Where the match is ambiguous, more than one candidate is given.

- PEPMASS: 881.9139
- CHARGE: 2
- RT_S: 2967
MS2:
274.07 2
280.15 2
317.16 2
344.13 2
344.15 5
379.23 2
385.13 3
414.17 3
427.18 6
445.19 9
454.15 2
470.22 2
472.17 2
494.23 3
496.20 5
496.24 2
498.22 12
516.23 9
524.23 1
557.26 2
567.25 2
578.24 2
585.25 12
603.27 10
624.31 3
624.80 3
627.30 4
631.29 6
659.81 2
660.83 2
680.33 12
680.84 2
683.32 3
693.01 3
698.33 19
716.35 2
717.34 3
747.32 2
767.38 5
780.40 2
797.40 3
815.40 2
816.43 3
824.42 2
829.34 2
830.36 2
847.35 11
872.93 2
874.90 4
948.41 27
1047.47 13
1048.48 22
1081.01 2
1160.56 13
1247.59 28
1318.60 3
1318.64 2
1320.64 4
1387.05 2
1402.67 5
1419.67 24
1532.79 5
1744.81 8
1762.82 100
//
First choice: DDITASLVTTDHSEMK (confidence 99%)
Molecular formula: C72H119N19O30S | Calculated monoisotopic mass: 1761.8091 Da | Mass error: +2.4 ppm | Matched intensity: 73% | Backbone bonds with an ion: 10 of 15 | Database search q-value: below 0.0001 | Source protein: Tyrosine-protein phosphatase non-receptor type 23 (PTPN23, Q9H3S7) | Residues: 584-599 | Protein's organism: Homo sapiens
Labelled peaks:
  344.15 b3
  427.18 b4-H2O
  445.19 b4
  494.23 y4
  498.22 b5-H2O
  516.23 b5
  524.23 y9++
  585.25 b6-H2O
  603.27 b6
  624.31 y11++
  631.29 y5
  659.81 y12++
  698.33 b7-H2O
  716.35 b7
  797.40 b8-H2O
  815.40 y15-H2O++
  829.34 y7-H2O
  847.35 y7
  948.41 y8
  1047.47 y9
  1160.56 y10
  1247.59 y11
  1318.64 y12
  1402.67 y13-NH3
  1419.67 y13
  1532.79 y14
  1762.82 precursor

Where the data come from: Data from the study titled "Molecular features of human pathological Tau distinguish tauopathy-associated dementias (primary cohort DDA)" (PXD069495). The sample was prepared from Homo sapiens. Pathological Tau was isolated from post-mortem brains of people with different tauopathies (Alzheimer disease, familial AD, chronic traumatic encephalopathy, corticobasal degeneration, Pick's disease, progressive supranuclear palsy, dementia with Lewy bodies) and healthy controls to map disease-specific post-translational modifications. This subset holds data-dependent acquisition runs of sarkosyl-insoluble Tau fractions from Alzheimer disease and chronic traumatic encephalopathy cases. The sample was digested using trypsin. The spectra were recorded on timsTOF Pro.